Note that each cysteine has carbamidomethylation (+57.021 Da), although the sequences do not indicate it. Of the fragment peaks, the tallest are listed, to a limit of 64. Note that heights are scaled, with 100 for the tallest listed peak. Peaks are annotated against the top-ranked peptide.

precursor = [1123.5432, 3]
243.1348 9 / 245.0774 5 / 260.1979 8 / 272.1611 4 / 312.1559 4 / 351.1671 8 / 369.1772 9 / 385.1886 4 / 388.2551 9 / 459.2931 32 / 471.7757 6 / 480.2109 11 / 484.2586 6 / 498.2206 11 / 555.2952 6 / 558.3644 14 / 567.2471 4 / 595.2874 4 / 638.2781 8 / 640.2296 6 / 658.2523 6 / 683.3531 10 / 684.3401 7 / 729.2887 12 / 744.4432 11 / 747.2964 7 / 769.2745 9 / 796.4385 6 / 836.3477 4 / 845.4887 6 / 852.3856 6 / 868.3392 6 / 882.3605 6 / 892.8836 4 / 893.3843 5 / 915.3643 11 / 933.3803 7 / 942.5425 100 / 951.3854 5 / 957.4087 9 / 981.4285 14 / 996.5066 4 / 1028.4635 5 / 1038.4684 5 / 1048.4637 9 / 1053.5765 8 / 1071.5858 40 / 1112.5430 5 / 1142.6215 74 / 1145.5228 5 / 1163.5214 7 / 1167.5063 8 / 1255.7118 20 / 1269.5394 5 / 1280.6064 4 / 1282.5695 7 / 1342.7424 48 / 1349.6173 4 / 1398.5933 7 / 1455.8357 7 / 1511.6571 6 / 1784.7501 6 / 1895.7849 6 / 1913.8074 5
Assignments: 260.1979 -> y2 +LK, 388.2551 -> y3 +Q, 459.2931 -> y4 +A, 558.3644 -> y5 +V, 744.4432 -> y6 +W, 845.4887 -> y7 +T, 942.5425 -> y8 +P, 471.7757 -> y8^2, 1071.5858 -> y9 +E, 1142.6215 -> y10 +A, 1255.7118 -> y11 +I, 1342.7424 -> y12 +S, 1455.8357 -> y13 +I, 1112.5430 -> y21^2, 243.1348 -> b2 +EL, 747.2964 -> b7, 933.3803 -> b8 +W, 1145.5228 -> b10 +LV, 1511.6571 -> b14, 1784.7501 -> b17 +GTD, 892.8836 -> b17^2, 1913.8074 -> b18 +E, 957.4087 -> b18^2, 1053.5765 -> y9-18, 369.1772 -> b4-18, 498.2206 -> b5-18, 658.2523 -> b6-18, 729.2887 -> b7-18, 915.3643 -> b8-18, 1028.4635 -> b9-18, 1895.7849 -> b18-18, 1048.4637 -> b20-18^2, 272.1611 -> a3, 245.0774 -> internal-DE, 385.1886 -> internal-PTW, 484.2586 -> internal-PTWV, 555.2952 -> internal-PTWVA, 683.3531 -> internal-PTWVAQ, 893.3843 -> b17^2 13C
Possible peptides:
1) ELGSECAWLVHGGDGTDEISIAEPTWVAQLK (confident, 99%)
PTMs: only the fixed ones; Calculated monoisotopic mass: 3367.6031 Da; Source protein: Anthranilate phosphoribosyltransferase (trpD, A1B3Y5); Residues: 212-242; Taxon: Paracoccus denitrificans; Observed mass: 3367.608 Da; Residues the ladder does not order: E1-L2, G3-A7, L9-V10, H11-D14, G15-D17, L30-K31

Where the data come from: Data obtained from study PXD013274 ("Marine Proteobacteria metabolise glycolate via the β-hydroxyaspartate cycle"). The sample is from Paracoccus denitrificans PD1222. The sample: strain: PD1222; material: cells; time: mid-exponential phase; extract: SDS lysate, tryptic peptides (SP3). Protease for the digest: trypsin. These spectra were measured on Q Exactive.